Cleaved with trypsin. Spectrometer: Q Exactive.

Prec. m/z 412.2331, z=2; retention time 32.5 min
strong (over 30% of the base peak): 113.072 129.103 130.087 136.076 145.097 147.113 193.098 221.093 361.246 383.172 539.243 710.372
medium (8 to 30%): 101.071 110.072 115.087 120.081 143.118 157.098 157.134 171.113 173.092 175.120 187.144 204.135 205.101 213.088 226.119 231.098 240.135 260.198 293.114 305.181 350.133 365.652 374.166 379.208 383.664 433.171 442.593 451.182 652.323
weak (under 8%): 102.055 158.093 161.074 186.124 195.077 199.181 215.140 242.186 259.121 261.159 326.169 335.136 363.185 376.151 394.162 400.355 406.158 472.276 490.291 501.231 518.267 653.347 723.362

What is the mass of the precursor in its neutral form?
Computed: 822.452 Da. Method: (m/z − 1.00728) × 2.

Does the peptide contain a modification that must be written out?
No, none.

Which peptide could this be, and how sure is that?
IGYETLK
Conf.: high, 99%

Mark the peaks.
imm. E 102.055, y1-H2O 129.103, y1-NH3 130.087, imm. Y 136.076, a2 143.118, y1 147.113, b2 171.113, y2-H2O 242.186, y2 260.198, GYE internal 350.133, y3 361.246, YET-H2O internal 376.151, YET internal 394.162, GYET internal 451.182, y4-H2O 472.276, y4 490.291, y5 653.347, y6 710.372

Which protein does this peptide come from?
Small ribosomal subunit biogenesis GTPase RsgA (rsgA, A0A0B7GX49, Treponema phagedenis), residues 153 to 159.